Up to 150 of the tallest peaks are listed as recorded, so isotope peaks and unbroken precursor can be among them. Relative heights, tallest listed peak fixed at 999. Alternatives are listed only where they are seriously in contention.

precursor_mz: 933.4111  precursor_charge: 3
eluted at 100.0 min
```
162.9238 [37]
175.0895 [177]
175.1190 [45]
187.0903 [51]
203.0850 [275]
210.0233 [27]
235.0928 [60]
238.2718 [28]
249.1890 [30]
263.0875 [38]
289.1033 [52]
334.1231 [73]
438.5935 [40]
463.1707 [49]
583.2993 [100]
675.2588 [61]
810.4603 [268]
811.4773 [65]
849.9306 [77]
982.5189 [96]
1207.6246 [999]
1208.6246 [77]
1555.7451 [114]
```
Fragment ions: a2 = 175.0895, y1 = 175.1190, b2 = 203.0850, internal MM-CO = 235.0928, internal MM = 263.0875, b3 = 334.1231, y4 = 583.2993, y6 = 810.4603, y8 = 982.5189, y10 = 1207.6246, y10 M+1 = 1208.6246, y13 = 1555.7451
Shortlist: {"AMMMEC[Carbamidomethyl]GTTMVGYQPQGDKVNFFR": "strong, 90%"}
PTMs: carbamidomethylation on C6 | Formula: C119H184N32O36S5 | Precursor error: -1.4 ppm | Intensity explained: 82% | Neutral mass: 2797.211 Da | Order taken from the database: A1-M2, M4-V11, G12-Q14, P15-Q16, G17-D18, K19-V20, N21-F23

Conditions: Sample details: organism: Carassius carassius. Protease used: trypsin. The mass spectrometer was Q Exactive.